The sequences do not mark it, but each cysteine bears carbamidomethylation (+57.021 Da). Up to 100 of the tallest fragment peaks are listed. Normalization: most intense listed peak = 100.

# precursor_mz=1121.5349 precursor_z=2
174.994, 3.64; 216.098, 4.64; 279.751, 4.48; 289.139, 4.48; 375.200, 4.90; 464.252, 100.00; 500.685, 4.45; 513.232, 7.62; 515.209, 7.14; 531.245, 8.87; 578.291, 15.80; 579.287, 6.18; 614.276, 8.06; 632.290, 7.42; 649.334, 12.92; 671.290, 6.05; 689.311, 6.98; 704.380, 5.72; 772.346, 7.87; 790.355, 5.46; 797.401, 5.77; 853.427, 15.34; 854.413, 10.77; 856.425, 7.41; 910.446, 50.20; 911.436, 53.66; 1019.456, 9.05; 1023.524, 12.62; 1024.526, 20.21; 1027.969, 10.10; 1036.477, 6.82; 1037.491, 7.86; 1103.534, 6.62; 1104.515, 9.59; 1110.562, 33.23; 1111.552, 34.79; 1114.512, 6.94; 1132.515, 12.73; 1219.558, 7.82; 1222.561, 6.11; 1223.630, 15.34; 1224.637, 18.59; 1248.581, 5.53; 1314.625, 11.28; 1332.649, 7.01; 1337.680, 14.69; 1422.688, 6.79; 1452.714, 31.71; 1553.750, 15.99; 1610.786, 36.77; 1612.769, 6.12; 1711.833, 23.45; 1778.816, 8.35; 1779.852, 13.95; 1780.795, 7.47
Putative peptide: AVSGSETGTN(deam)NLSIGGFANPGYK
P(correct): 0.90
Other candidates: AVSGSETGTNN(deam)LSIGGFANPGYK (0.05)
Mods: deamidation on N10
Molecular formula: C96H148N26O36
Bond coverage: 14 of 22
Species: Ferrimicrobium acidiphilum
Observed mass: 2241.055 Da
Order not shown by the fragments: A1-V2, S3-E6, G16-F17, P20-K23
Fragment annotation under the best match: y4 = 464.252 | y5 = 578.291 | y6 = 649.334 | y8 = 853.427 | y9 = 910.446 | y10 = 1023.524 | y11 = 1110.562 | y12 = 1223.630 | y13 = 1337.680 | y14 = 1452.714 | y15 = 1553.750 | y16 = 1610.786 | y17 = 1711.833 | y17^2 = 856.425 | y21^2 = 1036.477 | b6 = 531.245 | b7 = 632.290 | b8 = 689.311 | b9 = 790.355 | b12 = 1132.515 | b13 = 1219.558 | b14 = 1332.649 | b19 = 1778.816 | y21-17^2 = 1027.969 | b6-18 = 513.232 | b7-18 = 614.276 | b8-18 = 671.290 | b9-18 = 772.346 | b12-18 = 1114.512 | b14-18 = 1314.625 | a12 = 1104.515 | y12 M+1 = 1224.637

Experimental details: Source organism: Ferrimicrobium acidiphilum DSM 19497. The sample: strain: DSM 19497; material: cells. The proteins had been digested by trypsin. Instrument: Orbitrap Fusion, HCD.